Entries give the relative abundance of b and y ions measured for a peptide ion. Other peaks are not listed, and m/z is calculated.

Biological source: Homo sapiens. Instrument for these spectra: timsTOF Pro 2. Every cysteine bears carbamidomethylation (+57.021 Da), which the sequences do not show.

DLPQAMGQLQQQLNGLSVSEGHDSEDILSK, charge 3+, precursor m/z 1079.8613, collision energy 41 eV
525.267, 999 (b5) / 550.765, 228 (y10++) / 656.307, 682 (b6) / 658.802, 346 (y12++) / 713.329, 297 (b7) / 836.905, 455 (y16++) / 841.387, 425 (b8) / 950.468, 603 (y18++) / 954.471, 129 (b9) / 1078.527, 435 (y20++) /
1082.530, 504 (b10) / 1263.128, 198 (y23++) / 1357.159, 406 (y25++)

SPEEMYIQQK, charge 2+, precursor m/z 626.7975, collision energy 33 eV
403.230, 999 (y3) / 443.177, 208 (b4) / 810.418, 999 (y6) / 939.460, 479 (y7) / 1068.503, 500 (y8)

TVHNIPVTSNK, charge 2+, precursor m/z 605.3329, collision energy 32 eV
261.156, 317 (y2) / 338.182, 324 (b3) / 348.188, 255 (y3) / 449.235, 344 (y4) / 452.225, 289 (b4) / 548.304, 96 (y5) / 565.309, 765 (b5) / 645.357, 661 (y6) / 662.362, 172 (b6) / 758.441, 999 (y7) /
761.430, 90 (b7) / 862.478, 172 (b8) / 872.484, 158 (y8) / 1009.543, 158 (y9)

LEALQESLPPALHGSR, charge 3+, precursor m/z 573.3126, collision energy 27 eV
243.134, 476 (b2) / 314.171, 453 (b3) / 319.172, 918 (y3) / 417.733, 593 (y8++) / 427.255, 290 (b4) / 456.231, 290 (y4) / 474.275, 593 (y9++) / 555.314, 302 (b5) / 582.312, 662 (y11++) / 646.341, 999 (y12++) /
702.883, 453 (y13++) / 737.405, 279 (y7) / 738.402, 627 (y14++) / 834.458, 732 (y8) / 1034.574, 302 (y10) / 1163.617, 616 (y11)

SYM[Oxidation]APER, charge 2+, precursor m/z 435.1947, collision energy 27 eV
251.103, 273 (b2) / 304.162, 194 (y2) / 398.138, 592 (b3) / 401.214, 569 (y3) / 472.251, 990 (y4) / 566.228, 46 (b5) / 619.287, 999 (y5) / 782.350, 389 (y6)

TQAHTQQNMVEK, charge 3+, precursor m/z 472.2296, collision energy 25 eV
230.114, 329 (b2) / 276.155, 576 (y2) / 334.162, 964 (b6++) / 375.224, 999 (y3) / 398.191, 670 (b7++) / 438.210, 294 (b4) / 455.212, 694 (b8++) / 506.264, 376 (y4) / 520.733, 458 (b9++) / 539.257, 317 (b5) /
557.769, 482 (y9++) / 570.267, 623 (b10++) / 593.288, 823 (y10++) / 620.307, 364 (y5) / 657.317, 329 (y11++) / 667.316, 588 (b6) / 748.366, 388 (y6) / 795.374, 611 (b7) / 876.424, 364 (y7) / 909.417, 259 (b8) /
977.472, 270 (y8)

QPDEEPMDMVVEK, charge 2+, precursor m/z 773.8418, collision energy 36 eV
226.119, 328 (b2) / 276.155, 358 (y2) / 375.224, 999 (y3) / 470.188, 75 (b4) / 474.292, 403 (y4) / 605.333, 171 (y5) / 720.360, 246 (y6) / 827.324, 283 (b7) / 851.400, 268 (y7) / 942.351, 82 (b8) /
948.453, 388 (y8) / 1077.495, 283 (y9) / 1271.528, 179 (b11)

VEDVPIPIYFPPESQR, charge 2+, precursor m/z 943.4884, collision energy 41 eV
229.118, 403 (b2) / 344.145, 736 (b3) / 390.210, 438 (y3) / 443.214, 508 (b4) / 540.266, 999 (b5) / 653.350, 648 (b6) / 713.358, 175 (y6) / 750.403, 614 (b7) / 860.426, 403 (y7) / 863.487, 491 (b8) /
1023.489, 754 (y8) / 1026.551, 193 (b9) / 1233.626, 824 (y10)